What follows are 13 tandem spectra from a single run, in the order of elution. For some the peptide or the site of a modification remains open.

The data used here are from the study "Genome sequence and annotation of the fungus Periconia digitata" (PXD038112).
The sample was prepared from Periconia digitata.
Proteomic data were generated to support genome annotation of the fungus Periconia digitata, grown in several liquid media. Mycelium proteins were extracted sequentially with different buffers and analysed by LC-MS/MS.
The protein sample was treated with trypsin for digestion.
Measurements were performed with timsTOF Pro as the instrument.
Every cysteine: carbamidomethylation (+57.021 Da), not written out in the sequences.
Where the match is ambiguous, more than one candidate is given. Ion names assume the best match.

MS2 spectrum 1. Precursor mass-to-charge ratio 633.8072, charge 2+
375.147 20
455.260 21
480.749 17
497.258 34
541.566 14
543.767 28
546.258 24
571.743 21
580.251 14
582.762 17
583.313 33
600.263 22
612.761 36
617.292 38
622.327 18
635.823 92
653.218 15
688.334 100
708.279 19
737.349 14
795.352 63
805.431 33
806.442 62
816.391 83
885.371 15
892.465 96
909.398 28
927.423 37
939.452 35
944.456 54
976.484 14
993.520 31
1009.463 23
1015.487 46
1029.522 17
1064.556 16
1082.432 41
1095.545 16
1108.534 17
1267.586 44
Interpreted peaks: {"805.431": "y8", "892.465": "y9 +S", "993.520": "y10 +T", "497.258": "y10++", "1064.556": "y11 +A", "375.147": "b4", "976.484": "y10-NH3"}
Top candidate: SDATSSSATLAQK (favoured, 80%)

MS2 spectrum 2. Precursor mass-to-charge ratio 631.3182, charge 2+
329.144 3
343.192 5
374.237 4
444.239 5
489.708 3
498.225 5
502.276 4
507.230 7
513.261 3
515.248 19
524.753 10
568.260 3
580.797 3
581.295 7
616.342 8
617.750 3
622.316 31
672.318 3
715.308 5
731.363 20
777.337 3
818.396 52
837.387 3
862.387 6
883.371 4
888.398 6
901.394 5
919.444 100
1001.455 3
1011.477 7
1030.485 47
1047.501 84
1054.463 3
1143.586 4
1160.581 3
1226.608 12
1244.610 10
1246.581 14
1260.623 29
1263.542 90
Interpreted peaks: {"374.237": "y3 +NIK", "616.342": "y5 +NQ", "731.363": "y6 +D", "818.396": "y7 +S", "919.444": "y8 +T", "1047.501": "y9 +Q", "1160.581": "y10 +L", "580.797": "y10++", "343.192": "b3 +TLQ", "444.239": "b4 +T", "888.398": "b8", "1030.485": "y9-NH3", "515.248": "y9-H2O++", "513.261": "b5-H2O", "622.316": "precursor-H2O++"}
Top candidate: TLQTSDNQNIK (secure, 99%)
Cleavages seen: 7 of 10 | Protein match: E3 ubiquitin ligase complex SCF subunit (PDIGIT_LOCUS6329, A0A9W4XQ39)

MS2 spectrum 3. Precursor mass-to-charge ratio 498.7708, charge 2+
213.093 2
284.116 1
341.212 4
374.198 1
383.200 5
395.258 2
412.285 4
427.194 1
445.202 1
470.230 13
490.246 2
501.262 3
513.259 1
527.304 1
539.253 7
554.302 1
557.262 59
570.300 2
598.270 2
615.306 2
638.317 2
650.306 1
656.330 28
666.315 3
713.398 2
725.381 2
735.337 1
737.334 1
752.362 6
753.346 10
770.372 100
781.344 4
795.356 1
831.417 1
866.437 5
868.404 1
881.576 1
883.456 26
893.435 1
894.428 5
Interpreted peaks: {"213.093": "y2 +GH", "383.200": "y4 +GI", "470.230": "y5 +S", "557.262": "y6 +S", "656.330": "y7 +V", "770.372": "y8 +N", "883.456": "y9 +L", "341.212": "b3 +ILN", "539.253": "y6-H2O", "638.317": "y7-H2O", "752.362": "y8-H2O", "753.346": "y8-NH3"}
Top candidate: ILNVSSGIGH (secure, 99%)
Cleavages seen: 7 of 9 | Protein match: NAD(P)-binding protein (PDIGIT_LOCUS2719, A0A9W4XR56)

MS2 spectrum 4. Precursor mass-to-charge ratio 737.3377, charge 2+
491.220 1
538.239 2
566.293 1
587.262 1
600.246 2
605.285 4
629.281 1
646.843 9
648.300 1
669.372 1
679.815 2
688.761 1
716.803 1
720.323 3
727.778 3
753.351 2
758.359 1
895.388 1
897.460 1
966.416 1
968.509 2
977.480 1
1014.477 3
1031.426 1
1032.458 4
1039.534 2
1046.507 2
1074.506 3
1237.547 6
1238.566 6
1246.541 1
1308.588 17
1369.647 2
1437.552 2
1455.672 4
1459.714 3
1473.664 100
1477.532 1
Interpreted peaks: {"895.388": "y8", "1032.458": "y9 +H", "679.815": "y12++ +INV", "753.351": "b7", "1074.506": "b10 +PSH", "1237.547": "b11 +Y", "1308.588": "b12 +A", "648.300": "b6-H2O", "1473.664": "precursor"}
Top candidate: DINVHSSPSHYAF (secure, 99%)
Cleavages seen: 7 of 12 | Protein match: SAC domain-containing protein (PDIGIT_LOCUS9223, A0A9W4UJP4)

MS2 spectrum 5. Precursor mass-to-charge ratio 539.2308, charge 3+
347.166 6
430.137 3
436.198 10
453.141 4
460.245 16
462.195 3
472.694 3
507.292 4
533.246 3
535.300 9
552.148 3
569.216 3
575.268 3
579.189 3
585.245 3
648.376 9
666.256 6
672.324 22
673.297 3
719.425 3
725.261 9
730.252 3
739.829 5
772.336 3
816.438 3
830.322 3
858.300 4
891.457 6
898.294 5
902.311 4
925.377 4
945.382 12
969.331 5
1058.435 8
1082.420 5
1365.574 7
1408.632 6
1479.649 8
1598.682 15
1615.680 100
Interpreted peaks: {"347.166": "y3 +GDR", "460.245": "y4 +I", "575.268": "y5 +D", "672.324": "y6 +P", "1365.574": "y13", "739.829": "y14++ +I", "535.300": "b5", "648.376": "b6 +L", "719.425": "b7 +A", "472.694": "b9++ +GD(fe)", "533.246": "precursor-H2O+++"}
Top candidate: HINAVLAGDPDIGDR with an iron(III) ion in place of three protons (+52.911 Da); the site is not settled (probable, 90%)
Protein match: Fimbrin (PDIGIT_LOCUS8514, A0A9W4XKY7)

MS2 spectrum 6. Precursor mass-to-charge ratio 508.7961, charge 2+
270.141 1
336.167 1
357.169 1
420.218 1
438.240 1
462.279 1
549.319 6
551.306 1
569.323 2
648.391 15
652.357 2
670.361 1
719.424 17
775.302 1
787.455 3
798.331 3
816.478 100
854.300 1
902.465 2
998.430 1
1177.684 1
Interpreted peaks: {"549.319": "y5", "648.391": "y6 +V", "719.424": "y7 +A", "816.478": "y8 +P"}
Top candidate: SLPAVSTLTK (probable, 90%)
Cleavages seen: 4 of 9 | Protein match: Protein disulfide-isomerase (PDIGIT_LOCUS11602, A0A9W4UND8)

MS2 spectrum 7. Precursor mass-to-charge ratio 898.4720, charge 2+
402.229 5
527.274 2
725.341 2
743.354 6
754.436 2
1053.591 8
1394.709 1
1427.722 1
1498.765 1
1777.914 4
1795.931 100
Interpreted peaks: {"402.229": "y4", "754.436": "y8", "1053.591": "y11 +PTT", "1427.722": "y15", "1498.765": "y16 +A", "527.274": "b6", "743.354": "b8 +SE", "1394.709": "b15", "725.341": "b8-H2O", "1795.931": "precursor"}
Top candidate: SPLAGTSEPTTPAAIPSAK (probable, 90%)
Cleavages seen: 6 of 18 | Protein match: Arf-GAP domain-containing protein (PDIGIT_LOCUS10279, A0A9W4UJL5)

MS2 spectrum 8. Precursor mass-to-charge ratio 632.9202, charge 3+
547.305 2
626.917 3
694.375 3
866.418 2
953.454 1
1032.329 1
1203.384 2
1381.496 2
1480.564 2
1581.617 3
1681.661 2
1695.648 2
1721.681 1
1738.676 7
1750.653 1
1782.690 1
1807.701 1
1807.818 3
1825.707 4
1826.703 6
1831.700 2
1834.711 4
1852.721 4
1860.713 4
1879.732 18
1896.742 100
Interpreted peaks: {"547.305": "y5", "694.375": "y6 +F", "866.418": "y8 +GD", "953.454": "y9 +S", "1681.661": "y15", "1738.676": "y16 +G", "1825.707": "y17 +S", "1203.384": "b12", "1750.653": "b17", "1721.681": "y16-NH3", "1807.701": "y17-H2O", "626.917": "precursor-H2O+++", "1896.742": "precursor", "1826.703": "y17 iso1"}
Top candidate: ASGTTVVCDSGDFATIDK with an iron(III) ion in place of three protons (+52.911 Da) (unlocalised) (uncertain, 40%)

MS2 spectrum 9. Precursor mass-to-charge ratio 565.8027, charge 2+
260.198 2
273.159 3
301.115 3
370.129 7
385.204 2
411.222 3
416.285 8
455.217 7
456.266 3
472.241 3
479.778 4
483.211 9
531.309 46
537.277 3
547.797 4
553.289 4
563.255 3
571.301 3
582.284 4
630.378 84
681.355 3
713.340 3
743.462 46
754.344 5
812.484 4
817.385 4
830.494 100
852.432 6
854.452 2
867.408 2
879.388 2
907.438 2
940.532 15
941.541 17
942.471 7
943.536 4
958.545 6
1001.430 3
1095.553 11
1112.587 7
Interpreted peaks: {"260.198": "y2 +LK", "416.285": "y4 +GV", "531.309": "y5 +D", "630.378": "y6 +V", "743.462": "y7 +L", "830.494": "y8 +S", "958.545": "y9 +Q", "479.778": "y9++", "301.115": "b3 +GDQ", "812.484": "y8-H2O", "940.532": "y9-H2O", "941.541": "y9-NH3", "370.129": "b4-H2O", "483.211": "b5-H2O", "582.284": "b6-H2O", "754.344": "b8-H2O", "385.204": "int LVDG"}
Top candidate: GDQSLVDGVLK (secure, 99%)
Cleavages seen: 7 of 10 | Protein match: acetyl-CoA C-acetyltransferase (PDIGIT_LOCUS2014, A0A9W4U300)

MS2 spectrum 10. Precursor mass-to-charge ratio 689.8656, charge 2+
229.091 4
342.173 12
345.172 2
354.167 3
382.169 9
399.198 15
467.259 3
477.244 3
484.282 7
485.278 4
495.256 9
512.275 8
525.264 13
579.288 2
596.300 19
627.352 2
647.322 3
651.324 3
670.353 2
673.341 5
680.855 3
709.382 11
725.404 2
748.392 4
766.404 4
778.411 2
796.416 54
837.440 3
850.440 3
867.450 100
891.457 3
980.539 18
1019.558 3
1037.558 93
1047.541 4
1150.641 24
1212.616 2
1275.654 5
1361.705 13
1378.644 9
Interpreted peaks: {"525.264": "y4", "596.300": "y5 +A", "709.382": "y6 +L", "796.416": "y7 +S", "867.450": "y8 +A", "980.539": "y9 +I", "1037.558": "y10 +G", "1150.641": "y11 +L", "229.091": "b2 +NN", "342.173": "b3 +L", "399.198": "b4 +G", "512.275": "b5 +I", "670.353": "b7 +AS", "345.172": "y3-NH3", "778.411": "y7-H2O", "850.440": "y8-NH3", "1019.558": "y10-H2O", "382.169": "b4-NH3", "495.256": "b5-NH3", "766.404": "b8-NH3", "837.440": "b9-NH3", "484.282": "a5", "680.855": "precursor-H2O++"}
Top candidate: NNLGIASLAYNTK (secure, 99%)
Cleavages seen: 8 of 12 | Protein match: Mitochondrial outer membrane protein porin (PDIGIT_LOCUS11759, A0A9W4XNQ1)

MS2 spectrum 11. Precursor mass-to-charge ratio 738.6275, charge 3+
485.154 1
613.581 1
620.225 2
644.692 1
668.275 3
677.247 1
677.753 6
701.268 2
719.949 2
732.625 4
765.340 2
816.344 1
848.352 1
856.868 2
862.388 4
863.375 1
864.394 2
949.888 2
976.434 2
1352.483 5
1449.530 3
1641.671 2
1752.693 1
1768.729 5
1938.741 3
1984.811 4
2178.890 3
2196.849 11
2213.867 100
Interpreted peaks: {"765.340": "y7", "862.388": "y8 +P", "976.434": "y9 +N", "1768.729": "y17", "1984.811": "y19 +SE", "1352.483": "b14", "1449.530": "b15 +P", "1938.741": "b20", "485.154": "b6-H2O", "732.625": "precursor-H2O+++", "2213.867": "precursor"}
Top candidate: GGDSEGALQGALENPPYGGDEK + an iron(III) ion in place of three protons (+52.911 Da) (site open) (uncertain, 40%)

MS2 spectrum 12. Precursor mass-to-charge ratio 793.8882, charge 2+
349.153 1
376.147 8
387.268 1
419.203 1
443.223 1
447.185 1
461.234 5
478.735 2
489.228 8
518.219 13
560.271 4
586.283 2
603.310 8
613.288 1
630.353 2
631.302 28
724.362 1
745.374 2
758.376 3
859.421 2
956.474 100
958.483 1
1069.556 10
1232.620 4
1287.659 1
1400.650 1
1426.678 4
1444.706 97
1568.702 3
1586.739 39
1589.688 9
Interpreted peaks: {"387.268": "y3 +VLR", "630.353": "y5 +QD", "745.374": "y6 +D", "859.421": "y7 +N", "956.474": "y8 +P", "478.735": "y8++", "1069.556": "y9 +I", "1232.620": "y10 +Y", "1444.706": "y12 +PD", "758.376": "y13++ +A", "518.219": "b5", "631.302": "b6 +I", "1426.678": "y12-H2O", "613.288": "b6-H2O", "603.310": "a6", "376.147": "int PDY", "447.185": "int APDY", "489.228": "int PDYI", "586.283": "int PDYIP"}
Top candidate: AAPDYIPNDQDVLR (secure, 99%)
Cleavages seen: 9 of 13 | Protein match: G protein alpha subunit AGA1 (PDIGIT_LOCUS14139, A0A9W4URE7)

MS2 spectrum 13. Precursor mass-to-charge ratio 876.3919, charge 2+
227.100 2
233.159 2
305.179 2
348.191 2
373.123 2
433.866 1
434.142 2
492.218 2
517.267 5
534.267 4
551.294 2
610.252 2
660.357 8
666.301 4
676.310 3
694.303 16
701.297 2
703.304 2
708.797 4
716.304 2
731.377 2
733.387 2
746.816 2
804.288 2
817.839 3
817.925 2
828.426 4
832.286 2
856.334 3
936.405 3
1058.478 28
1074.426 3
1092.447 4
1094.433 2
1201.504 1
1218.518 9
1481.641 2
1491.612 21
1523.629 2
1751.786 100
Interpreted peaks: {"660.357": "y5", "731.377": "y6 +A", "1058.478": "y9 +PDD", "1218.518": "y10 +C", "1491.612": "y12 +SW", "348.191": "b3 +FIS", "534.267": "b4 +W", "694.303": "b5 +C", "1092.447": "b9", "1201.504": "y10-NH3", "1074.426": "b9-H2O", "666.301": "a5", "1751.786": "precursor"}
Top candidate: FISWCPDDAPQYPR (probable, 90%)
Cleavages seen: 6 of 13 | Protein match: Cofilin (PDIGIT_LOCUS6735, A0A9W4UET0)